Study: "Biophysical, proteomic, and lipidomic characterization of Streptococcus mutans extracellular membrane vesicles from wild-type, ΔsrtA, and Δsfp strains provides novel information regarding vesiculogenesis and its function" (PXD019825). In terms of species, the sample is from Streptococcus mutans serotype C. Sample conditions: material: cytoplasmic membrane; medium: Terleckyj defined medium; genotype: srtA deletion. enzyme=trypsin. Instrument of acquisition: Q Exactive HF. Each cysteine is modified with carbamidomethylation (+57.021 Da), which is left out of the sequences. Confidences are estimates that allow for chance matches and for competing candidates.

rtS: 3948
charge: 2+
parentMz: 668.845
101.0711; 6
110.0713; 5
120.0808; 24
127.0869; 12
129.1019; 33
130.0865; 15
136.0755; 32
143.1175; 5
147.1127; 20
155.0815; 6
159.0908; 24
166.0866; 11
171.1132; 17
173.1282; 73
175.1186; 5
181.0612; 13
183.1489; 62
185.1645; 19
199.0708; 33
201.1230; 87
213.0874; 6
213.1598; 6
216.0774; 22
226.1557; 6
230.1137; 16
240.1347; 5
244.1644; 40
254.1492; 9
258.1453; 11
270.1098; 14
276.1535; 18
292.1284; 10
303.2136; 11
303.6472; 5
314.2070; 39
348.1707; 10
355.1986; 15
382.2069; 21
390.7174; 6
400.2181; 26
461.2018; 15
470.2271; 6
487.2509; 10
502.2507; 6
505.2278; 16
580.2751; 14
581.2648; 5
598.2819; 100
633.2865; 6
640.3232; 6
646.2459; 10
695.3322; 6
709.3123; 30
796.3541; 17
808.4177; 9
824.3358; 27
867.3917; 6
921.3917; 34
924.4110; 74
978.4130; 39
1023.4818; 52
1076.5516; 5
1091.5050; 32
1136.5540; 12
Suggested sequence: SLIVGAYMEEPK
Chance of being right: 99%
Runners-up: none in contention
Calculated mass: 1335.6744 Da
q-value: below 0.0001
Taxon: Streptococcus mutans
Measured neutral mass: 1335.675 Da
Fragment matches:
- y1-H2O, 129.1019
- y1-NH3, 130.0865
- imm Y, 136.0755
- y1, 147.1127
- a2, 173.1282
- b2, 201.1230
- y2-H2O, 226.1557
- y2, 244.1644
- internal GAY, 292.1284
- b3, 314.2070
- y3-H2O, 355.1986
- y4, 502.2507
- y5, 633.2865
- y6, 796.3541
- y7, 867.3917
- y8, 924.4110
- y9, 1023.4818
- y10, 1136.5540